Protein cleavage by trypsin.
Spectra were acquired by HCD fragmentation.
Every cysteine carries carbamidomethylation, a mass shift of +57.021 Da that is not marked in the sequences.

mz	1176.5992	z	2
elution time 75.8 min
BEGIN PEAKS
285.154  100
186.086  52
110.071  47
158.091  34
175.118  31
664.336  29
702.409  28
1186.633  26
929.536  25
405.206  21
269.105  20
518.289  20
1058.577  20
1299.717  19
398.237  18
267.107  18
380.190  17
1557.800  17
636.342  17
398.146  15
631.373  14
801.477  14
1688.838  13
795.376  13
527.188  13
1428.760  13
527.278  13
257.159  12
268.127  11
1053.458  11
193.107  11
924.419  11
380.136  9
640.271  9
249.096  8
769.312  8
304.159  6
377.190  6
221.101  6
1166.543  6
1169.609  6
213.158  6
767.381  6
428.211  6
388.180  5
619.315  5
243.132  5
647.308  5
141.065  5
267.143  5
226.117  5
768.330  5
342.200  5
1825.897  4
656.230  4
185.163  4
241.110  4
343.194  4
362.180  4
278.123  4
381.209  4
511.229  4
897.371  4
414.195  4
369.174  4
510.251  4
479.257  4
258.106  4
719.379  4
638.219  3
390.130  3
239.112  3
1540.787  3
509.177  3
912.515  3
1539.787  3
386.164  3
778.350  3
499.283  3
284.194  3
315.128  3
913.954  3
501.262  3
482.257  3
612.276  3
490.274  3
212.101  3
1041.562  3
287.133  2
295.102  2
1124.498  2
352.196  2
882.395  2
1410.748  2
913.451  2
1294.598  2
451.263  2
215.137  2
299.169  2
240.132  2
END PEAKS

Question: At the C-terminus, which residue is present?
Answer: Arginine, R.

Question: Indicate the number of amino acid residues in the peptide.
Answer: A total of 20 residues.

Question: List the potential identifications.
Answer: NAVLEHMEELQEQVALLTER
Certainty: 0.99

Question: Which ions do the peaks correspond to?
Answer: {"285.154": "b3", "186.086": "b2", "110.071": "imm(H)", "158.091": "a2", "175.118": "y1", "664.336": "b6", "702.409": "y6", "1186.633": "y10", "929.536": "y8", "405.206": "y3", "269.105": "int(HM)", "518.289": "y4", "1058.577": "y9", "1299.717": "y11", "398.237": "b4", "267.107": "int(EH)", "380.190": "int(LEH)", "1557.800": "y13", "636.342": "a6", "398.146": "int(EHM)", "631.373": "y5", "801.477": "y7", "1688.838": "y14", "795.376": "b7", "527.188": "int(EHME)", "1428.760": "y12", "527.278": "b5", "257.159": "a3", "268.127": "b3-NH3", "1053.458": "b9", "924.419": "b8", "380.136": "int(EHM-H2O)", "249.096": "int(EH-H2O)", "304.159": "y2", "1166.543": "b10", "1169.609": "y10-NH3", "213.158": "int(VL)", "767.381": "a7", "428.211": "int(EQVA)", "388.180": "y3-NH3", "243.132": "int(LE)", "647.308": "b6-NH3", "267.143": "b3-H2O", "342.200": "int(VLE)", "1825.897": "y15", "185.163": "int(VL-CO)", "241.110": "int(HM-CO)", "362.180": "int(LEH-H2O)", "381.209": "b4-NH3", "511.229": "int(LEHM)", "510.251": "b5-NH3", "479.257": "int(VLEH)", "258.106": "int(QE)", "390.130": "int(MEE)", "239.112": "int(EH-CO)", "1540.787": "y13-NH3", "912.515": "y8-NH3", "1539.787": "y13-H2O", "386.164": "int(QEQ)", "778.350": "b7-NH3", "499.283": "a5", "284.194": "int(AVL)", "913.954": "y15++ isotope", "501.262": "y4-NH3", "287.133": "y2-NH3", "1410.748": "y12-H2O", "913.451": "y15++", "1294.598": "b11", "215.137": "int(LT)", "299.169": "int(QVA)"}

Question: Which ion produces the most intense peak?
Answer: The peak at m/z 285.154 comes from b3, that is, the first 3 residues (NAV), charge 1+.

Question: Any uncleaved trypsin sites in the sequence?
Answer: Zero.